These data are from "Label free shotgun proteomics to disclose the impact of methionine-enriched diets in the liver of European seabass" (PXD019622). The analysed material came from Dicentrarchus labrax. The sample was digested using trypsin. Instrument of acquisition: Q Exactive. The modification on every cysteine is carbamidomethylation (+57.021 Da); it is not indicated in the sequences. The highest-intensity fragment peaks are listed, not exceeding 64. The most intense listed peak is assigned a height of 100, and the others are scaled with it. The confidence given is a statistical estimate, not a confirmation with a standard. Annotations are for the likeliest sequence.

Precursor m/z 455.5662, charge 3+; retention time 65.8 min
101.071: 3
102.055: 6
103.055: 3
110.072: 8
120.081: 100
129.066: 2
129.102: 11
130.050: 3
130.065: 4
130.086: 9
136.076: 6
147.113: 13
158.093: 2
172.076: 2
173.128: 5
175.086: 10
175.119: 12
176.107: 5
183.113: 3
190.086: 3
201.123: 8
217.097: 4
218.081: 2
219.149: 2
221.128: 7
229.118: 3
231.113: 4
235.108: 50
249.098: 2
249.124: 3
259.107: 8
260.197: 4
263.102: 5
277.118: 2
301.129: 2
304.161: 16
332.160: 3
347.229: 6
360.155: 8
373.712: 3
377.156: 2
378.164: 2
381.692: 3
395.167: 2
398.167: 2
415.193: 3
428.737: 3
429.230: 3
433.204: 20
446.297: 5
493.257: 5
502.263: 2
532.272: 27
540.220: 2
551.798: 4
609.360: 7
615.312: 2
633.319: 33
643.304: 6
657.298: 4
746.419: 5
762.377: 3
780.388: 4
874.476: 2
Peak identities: y1 at 147.113, y2 at 260.197, y3 at 347.229, y4 at 446.297, y5 at 609.360, y6 at 746.419, y6++ at 373.712, y7 at 874.476, y8++ at 502.263, y9++ at 551.798, b2 at 263.102, y1-H2O at 129.102, y1-NH3 at 130.086, y7-H2O++ at 428.737, y7-NH3++ at 429.230, y8-H2O++ at 493.257, a2 at 235.108, SL-CO internal at 173.128, SL-H2O internal at 183.113, SL internal at 201.123, VE internal at 229.118, HY internal at 301.129, EQH-H2O internal at 377.156, EQH internal at 395.167, Q immonium at 101.071, E immonium at 102.055, H immonium at 110.072, F immonium at 120.081, Y immonium at 136.076
Putative peptide: DFVEQHYVSLK (confidence 99%)
Formula: C63H93N15O19 | Theoretical neutral mass: 1363.6772 Da | Backbone bonds with an ion: 9 of 10 | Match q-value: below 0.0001 | Organism: Dicentrarchus labrax | Neutral mass: 1363.677 Da | Order not fixed by the main ion series: D1-F2